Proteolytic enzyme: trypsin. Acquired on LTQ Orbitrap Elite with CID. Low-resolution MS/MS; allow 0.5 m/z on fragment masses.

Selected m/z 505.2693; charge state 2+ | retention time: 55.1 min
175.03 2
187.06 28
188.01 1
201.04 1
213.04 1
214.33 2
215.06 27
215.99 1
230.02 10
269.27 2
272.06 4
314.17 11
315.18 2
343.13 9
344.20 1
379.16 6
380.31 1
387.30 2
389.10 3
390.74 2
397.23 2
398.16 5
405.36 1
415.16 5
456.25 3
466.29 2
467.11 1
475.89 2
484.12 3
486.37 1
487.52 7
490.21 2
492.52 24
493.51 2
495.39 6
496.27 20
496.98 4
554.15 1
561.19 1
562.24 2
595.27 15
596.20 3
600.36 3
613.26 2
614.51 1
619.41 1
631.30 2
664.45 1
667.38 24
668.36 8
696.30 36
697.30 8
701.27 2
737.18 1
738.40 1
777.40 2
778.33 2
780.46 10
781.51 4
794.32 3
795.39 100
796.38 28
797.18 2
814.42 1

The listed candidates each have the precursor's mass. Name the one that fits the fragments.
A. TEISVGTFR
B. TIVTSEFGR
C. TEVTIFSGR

Best fit: B
In terms of matched b and y ions, the counts are 2 for A, 11 for B and 3 for C.

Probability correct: 0.99
Ions assigned: 187.06 -> a2+; 215.06 -> b2+ or y2-NH3+; 314.17 -> b3+; 379.16 -> y3+; 380.31 -> y3+ M+1; 397.23 -> b4-H2O+; 415.16 -> b4+; 496.27 -> precursor-H2O++; 595.27 -> y5+; 596.20 -> y5+ M+1; 631.30 -> b6+; 696.30 -> y6+; 697.30 -> y6+ M+1; 795.39 -> y7+; 796.38 -> y7+ M+1